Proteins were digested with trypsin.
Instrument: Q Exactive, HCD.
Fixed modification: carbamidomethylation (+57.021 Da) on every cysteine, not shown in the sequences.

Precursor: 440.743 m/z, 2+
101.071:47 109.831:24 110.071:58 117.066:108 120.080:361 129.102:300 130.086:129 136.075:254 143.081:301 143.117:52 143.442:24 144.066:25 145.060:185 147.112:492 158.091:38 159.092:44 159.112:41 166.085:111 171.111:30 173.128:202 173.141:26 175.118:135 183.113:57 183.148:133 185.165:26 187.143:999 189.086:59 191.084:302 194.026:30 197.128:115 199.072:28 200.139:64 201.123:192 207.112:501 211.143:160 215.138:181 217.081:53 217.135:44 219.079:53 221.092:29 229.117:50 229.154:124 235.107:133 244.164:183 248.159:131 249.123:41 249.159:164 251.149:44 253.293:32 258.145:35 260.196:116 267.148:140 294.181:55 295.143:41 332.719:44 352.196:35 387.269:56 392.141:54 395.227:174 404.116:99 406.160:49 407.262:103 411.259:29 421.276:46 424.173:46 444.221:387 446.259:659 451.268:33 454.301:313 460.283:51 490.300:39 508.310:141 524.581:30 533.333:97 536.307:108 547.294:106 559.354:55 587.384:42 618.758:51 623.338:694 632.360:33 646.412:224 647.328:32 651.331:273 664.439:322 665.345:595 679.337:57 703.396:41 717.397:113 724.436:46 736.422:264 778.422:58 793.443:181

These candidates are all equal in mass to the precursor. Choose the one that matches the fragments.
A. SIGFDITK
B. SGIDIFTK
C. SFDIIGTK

Option B. Ion types: b and y; matched: 6 for A, 9 for B and 4 for C.

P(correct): 99%
Peak annotations: 117.066 a2+, 120.080 imm(F), 129.102 y1-H2O+, 130.086 y1-NH3+, 145.060 b2+, 147.112 y1+, 248.159 y2+, 258.145 b3+, 395.227 y3+, 490.300 y4-H2O+, 508.310 y4+, 623.338 y5+, 736.422 y6+, 793.443 y7+